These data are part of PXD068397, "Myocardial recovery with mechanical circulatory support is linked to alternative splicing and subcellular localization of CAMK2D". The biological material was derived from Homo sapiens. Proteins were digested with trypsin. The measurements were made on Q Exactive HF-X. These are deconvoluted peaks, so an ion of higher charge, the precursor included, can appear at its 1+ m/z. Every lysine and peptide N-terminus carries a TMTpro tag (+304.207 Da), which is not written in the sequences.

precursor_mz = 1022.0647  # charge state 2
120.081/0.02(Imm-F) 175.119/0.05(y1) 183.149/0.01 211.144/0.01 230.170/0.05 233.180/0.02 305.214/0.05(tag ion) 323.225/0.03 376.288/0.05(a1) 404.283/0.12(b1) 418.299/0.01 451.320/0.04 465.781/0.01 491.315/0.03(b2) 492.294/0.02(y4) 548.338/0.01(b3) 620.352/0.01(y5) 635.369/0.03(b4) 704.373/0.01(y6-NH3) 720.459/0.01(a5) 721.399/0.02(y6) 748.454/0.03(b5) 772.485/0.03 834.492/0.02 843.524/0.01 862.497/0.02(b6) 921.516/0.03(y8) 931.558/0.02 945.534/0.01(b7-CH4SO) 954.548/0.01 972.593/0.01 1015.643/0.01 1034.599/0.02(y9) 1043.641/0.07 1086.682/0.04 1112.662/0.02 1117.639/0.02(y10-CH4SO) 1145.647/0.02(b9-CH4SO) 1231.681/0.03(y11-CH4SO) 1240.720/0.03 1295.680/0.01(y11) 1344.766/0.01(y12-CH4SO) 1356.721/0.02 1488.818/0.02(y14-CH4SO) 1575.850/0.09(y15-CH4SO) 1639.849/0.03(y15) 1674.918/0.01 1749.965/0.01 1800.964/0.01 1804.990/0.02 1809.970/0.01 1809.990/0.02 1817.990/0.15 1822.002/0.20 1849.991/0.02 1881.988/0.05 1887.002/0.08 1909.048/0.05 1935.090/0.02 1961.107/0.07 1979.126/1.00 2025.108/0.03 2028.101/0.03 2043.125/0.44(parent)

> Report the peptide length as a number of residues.
It has 16 residues.

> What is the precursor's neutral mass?
Mass (neutral) 2042.115 Da, computed as (m/z − 1.00728) × 2.

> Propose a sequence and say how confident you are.
VSGSINM[+15.9949]LSLTQGLFR (0.99)

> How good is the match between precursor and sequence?
The m/z calculates to 1022.0650, so the error is -0.3 ppm.

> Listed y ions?
y1, y4, y5, y6, y8, y9, y11 and y15.

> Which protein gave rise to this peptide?
Small ribosomal subunit protein uS5m (MRPS5, P82675), residues 336 to 351.

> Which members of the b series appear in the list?
b1, b2, b3, b4, b5 and b6.